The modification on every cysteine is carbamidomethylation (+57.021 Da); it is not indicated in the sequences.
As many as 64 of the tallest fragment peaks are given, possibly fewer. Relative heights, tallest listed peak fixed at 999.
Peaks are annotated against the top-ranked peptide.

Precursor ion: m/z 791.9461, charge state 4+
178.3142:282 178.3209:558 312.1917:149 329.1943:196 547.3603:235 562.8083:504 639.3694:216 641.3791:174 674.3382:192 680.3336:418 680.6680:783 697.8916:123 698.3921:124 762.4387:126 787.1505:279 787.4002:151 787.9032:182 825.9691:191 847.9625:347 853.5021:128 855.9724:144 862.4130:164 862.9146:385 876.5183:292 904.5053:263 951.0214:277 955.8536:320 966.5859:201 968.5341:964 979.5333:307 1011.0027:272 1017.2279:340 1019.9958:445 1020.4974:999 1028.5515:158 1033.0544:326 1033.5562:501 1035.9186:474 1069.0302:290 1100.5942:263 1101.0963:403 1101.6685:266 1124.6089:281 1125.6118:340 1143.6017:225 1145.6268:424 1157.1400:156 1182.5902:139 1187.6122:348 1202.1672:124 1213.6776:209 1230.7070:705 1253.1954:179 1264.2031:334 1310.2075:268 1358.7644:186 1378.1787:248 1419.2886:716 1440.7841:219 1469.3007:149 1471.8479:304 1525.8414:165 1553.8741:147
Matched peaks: 641.3791 [y12^2] | 855.9724 [y16^2] | 329.1943 [z3] | 639.3694 [z6] | 853.5021 [z8] | 966.5859 [z9] | 697.8916 [z13^2] | 847.9625 [z16^2] | 904.5053 [z17^2] | 968.5341 [z18^2] | 1033.0544 [z19^2] | 1145.6268 [z21^2] | 1202.1672 [z22^2] | 1310.2075 [z24^2] | 955.8536 [z26^3] | 1017.2279 [z28^3] | 1213.6776 [b11] | 547.3603 [c5] | 876.5183 [c8] | 1101.6685 [c10] | 1230.7070 [c11] | 1358.7644 [c12] | 1471.8479 [c13] | 951.0214 [c17^2] | 979.5333 [c18^2] | 1100.5942 [c20^2] | 1157.1400 [c21^2] | 1264.2031 [c23^2] | 1419.2886 [c26^2] | 698.3921 [z13^2 isotope] | 1033.5562 [z19^2 isotope] | 1101.0963 [c20^2 isotope]
Best match: VLAFVDTIKPEQIDGKEGIEIITRPGTPK
ID confidence: 0.99
Other candidates: nothing close
PTMs: none | Molecular formula: C143H238N36O44 | Mass error: +1.9 ppm | Explained intensity: 51% | Bond coverage: 16 of 28 | Measured neutral mass: 3163.755 Da | Residues the ladder does not order: L2-A3, F4-V5, D6-T7, K9-P10, D14-K16, I19-E20, I22-T23, R24-G26, T27-K29

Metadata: Sample conditions: organism: Homo sapiens; method: Orbitrap Fusion Lumos, trypsin digest, EThcD. Cleavage enzyme: trypsin. Fragmentation method: EThcD.